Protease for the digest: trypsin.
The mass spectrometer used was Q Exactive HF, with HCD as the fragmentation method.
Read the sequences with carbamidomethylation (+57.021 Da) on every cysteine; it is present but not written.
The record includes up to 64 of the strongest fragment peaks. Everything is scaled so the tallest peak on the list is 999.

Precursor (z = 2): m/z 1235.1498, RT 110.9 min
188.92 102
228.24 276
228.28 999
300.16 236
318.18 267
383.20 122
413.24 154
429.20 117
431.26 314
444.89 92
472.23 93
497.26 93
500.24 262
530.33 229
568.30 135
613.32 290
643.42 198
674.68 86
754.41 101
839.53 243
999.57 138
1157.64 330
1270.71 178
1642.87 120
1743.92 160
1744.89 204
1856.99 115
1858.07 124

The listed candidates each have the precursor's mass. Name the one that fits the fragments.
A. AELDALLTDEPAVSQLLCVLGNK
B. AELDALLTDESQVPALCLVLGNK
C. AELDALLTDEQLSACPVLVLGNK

Option C. Matched b and y ions: 9 for A, 10 for B and 14 for C.

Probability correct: 0.99
Annotation: LDA internal (300.16), y3 (318.18), LDAL internal (413.24), b4 (429.20), y4 (431.26), b5 (500.24), y5 (530.33), b6 (613.32), y6 (643.42), y8 (839.53), y9 (999.57), y11 (1157.64), y12 (1270.71), y15 (1642.87), y16 (1743.92), y17 (1856.99)